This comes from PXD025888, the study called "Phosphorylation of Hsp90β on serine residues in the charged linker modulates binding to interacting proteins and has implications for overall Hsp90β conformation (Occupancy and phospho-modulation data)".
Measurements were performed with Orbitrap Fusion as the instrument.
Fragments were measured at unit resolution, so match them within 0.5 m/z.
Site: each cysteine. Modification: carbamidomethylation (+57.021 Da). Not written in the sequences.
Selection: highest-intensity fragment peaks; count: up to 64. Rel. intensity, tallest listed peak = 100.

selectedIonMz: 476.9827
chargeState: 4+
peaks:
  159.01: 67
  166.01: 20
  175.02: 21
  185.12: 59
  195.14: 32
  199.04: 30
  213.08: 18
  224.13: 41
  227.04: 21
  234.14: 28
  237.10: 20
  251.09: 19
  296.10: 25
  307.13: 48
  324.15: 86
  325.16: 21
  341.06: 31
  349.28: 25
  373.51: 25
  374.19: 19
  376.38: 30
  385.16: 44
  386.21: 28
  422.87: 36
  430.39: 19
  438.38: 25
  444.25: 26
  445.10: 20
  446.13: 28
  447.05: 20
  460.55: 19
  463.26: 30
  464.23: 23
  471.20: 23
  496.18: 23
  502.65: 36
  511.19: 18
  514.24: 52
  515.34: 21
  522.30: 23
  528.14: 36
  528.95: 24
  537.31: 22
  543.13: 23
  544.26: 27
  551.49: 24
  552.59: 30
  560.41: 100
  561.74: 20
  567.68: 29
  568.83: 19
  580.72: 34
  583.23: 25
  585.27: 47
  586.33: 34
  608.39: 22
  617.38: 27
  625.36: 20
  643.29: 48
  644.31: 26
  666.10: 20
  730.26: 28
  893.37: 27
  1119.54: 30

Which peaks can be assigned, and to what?
y9^2+ 560.41, b2 324.15, Imm-W 159.01, y1 185.12, y4 514.24, y5 643.29, y3 385.16, y13^3+ 528.14, y9 1119.54, y7 893.37, y10^2+ 617.38, y5 isotope 644.31, y7-H2O^2+ 438.38, a2 296.10, y10-H2O^2+ 608.39, y4 isotope 515.34, y9^3+ 374.19

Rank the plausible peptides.
  WHPDK(+8.01)NPENK(+8.01)EEAER(+10.01)	very high, 99%

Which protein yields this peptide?
DnaJ homolog subfamily B member 6 (DNAJB6, O75190), residues 30 to 44; number of other genes with the same peptide: 2.